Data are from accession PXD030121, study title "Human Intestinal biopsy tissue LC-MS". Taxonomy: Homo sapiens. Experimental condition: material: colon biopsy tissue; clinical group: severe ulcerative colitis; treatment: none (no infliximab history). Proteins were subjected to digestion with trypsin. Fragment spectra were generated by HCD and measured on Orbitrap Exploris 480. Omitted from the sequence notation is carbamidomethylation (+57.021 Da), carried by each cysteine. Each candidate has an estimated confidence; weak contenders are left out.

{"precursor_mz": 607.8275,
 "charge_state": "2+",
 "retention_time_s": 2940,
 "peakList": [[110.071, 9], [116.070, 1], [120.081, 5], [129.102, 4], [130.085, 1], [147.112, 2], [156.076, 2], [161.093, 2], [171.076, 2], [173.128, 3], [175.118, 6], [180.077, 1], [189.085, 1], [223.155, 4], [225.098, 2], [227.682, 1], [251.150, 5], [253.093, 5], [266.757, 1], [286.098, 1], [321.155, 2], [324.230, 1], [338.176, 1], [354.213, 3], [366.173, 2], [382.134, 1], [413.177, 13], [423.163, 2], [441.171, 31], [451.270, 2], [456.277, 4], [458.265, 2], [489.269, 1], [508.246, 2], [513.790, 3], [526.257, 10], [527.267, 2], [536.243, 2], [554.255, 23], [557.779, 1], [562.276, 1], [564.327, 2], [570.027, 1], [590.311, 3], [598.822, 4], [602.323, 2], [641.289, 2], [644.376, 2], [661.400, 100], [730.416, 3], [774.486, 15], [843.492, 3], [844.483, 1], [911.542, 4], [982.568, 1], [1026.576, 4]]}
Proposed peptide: STDHIPILYR
How sure: 0.99
PTMs: none
Mass error: -4.2 ppm
Intensity explained: 83%
Backbone bonds with an ion: 7 of 9
Protein match: Glutamine--fructose-6-phosphate aminotransferase [isomerizing] 1 (GFPT1, Q06210)
Measured neutral mass: 1213.640 Da
Peptide ends: one end was not made by the enzyme
Peak assignments: 110.07 = imm(H), 161.09 = a2, 171.08 = b2-H2O, 175.12 = y1, 189.09 = b2, 223.16 = internal HI-CO, 225.10 = internal DH-CO, 251.15 = internal HI, 253.09 = internal DH, 286.10 = b3-H2O, 321.16 = y2-NH3, 324.23 = internal IPI, 338.18 = y2, 366.17 = internal DHI, 413.18 = a4, 423.16 = b4-H2O, 441.17 = b4, 451.27 = y3, 456.28 = y7^2, 513.79 = y8^2, 526.26 = a5, 536.24 = b5-H2O, 554.26 = b5, 598.82 = p-H2O^2, 644.38 = y5-NH3, 661.40 = y5, 774.49 = y6, 911.54 = y7, 1026.58 = y8